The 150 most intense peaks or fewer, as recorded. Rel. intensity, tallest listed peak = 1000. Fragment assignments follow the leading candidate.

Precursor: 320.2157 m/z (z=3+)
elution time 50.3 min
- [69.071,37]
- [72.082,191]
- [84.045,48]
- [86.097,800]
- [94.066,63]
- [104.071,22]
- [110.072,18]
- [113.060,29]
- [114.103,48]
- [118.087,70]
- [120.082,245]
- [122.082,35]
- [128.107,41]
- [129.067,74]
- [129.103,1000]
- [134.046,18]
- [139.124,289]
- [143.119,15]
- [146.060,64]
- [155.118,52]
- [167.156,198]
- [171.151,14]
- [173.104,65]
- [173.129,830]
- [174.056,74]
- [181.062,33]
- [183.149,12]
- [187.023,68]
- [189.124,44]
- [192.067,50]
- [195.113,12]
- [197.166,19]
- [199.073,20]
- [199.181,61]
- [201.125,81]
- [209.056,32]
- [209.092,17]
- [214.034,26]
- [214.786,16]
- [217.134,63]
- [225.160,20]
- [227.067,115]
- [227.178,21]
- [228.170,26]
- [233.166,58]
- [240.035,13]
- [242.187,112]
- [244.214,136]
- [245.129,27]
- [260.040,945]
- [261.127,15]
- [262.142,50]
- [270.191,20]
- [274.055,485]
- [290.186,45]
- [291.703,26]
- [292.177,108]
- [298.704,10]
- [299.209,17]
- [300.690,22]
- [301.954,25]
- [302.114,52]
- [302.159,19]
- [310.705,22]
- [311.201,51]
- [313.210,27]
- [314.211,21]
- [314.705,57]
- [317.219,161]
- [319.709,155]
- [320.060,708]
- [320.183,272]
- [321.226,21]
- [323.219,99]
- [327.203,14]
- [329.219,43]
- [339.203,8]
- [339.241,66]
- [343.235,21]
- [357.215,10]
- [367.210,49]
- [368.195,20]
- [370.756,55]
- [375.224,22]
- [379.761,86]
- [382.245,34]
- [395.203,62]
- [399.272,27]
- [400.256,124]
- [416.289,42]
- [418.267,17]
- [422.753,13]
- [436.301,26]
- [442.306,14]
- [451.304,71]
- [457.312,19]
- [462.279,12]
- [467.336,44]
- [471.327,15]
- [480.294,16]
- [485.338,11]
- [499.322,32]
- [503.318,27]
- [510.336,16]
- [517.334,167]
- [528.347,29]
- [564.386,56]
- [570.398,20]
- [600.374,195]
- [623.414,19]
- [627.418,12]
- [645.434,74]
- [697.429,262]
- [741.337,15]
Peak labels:
118.087,y1
189.124,y2
317.219,y3
416.289,y4
517.334,y5
645.434,y6
323.219,y6++
379.761,y7++
436.301,y8++
201.125,b2
442.306,b4
299.209,y3-H2O
499.322,y5-H2O
627.418,y6-H2O
314.705,y6-NH3++
370.756,y7-H2O++
173.129,a2
329.219,internal KTV
343.235,internal LKT
400.256,internal TVKA
457.312,internal KTVK
72.082,imm(V)
86.097,imm(L/I)
Leading candidate: SLLKTVKAV [0.99]
Precursor mass error: +3.1 ppm
Bonds covered: 8 of 8

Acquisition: The biological source of the sample is Homo sapiens. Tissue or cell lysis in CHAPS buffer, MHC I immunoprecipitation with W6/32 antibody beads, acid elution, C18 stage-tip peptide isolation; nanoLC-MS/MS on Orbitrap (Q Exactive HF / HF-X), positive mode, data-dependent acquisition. The sample: extract: MHC class I immunoprecipitated peptides. The peptides under study were measured in the absence of a protease digestion step.